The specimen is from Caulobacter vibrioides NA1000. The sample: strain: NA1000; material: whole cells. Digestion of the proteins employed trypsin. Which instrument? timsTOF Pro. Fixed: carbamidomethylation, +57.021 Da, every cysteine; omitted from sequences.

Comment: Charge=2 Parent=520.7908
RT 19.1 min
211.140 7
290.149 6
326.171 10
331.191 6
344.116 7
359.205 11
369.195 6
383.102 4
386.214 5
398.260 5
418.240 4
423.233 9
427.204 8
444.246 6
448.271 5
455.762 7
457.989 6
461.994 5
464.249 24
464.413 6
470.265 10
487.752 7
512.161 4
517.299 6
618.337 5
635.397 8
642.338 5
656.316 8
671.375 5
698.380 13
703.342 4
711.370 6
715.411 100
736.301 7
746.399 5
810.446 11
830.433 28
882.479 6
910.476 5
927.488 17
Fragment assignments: 290.149 = y2, 418.240 = y3, 715.411 = y6, 830.433 = y7, 927.488 = y8, 464.249 = y8++, 211.140 = b2, 326.171 = b3, 698.380 = y6-NH3, 444.246 = internal-TVKD
Proposed peptide: LPDPTVKDR, firm
Formula: C45H77N13O15
Calculated mass: 1039.5662 Da
Explained intensity: 53%
Protein match: Transcription termination factor Rho (rho, A0A0H3CG88)
Residues: 208-216
Measured neutral mass: 1039.567 Da
Cleavage: one end was not made by the enzyme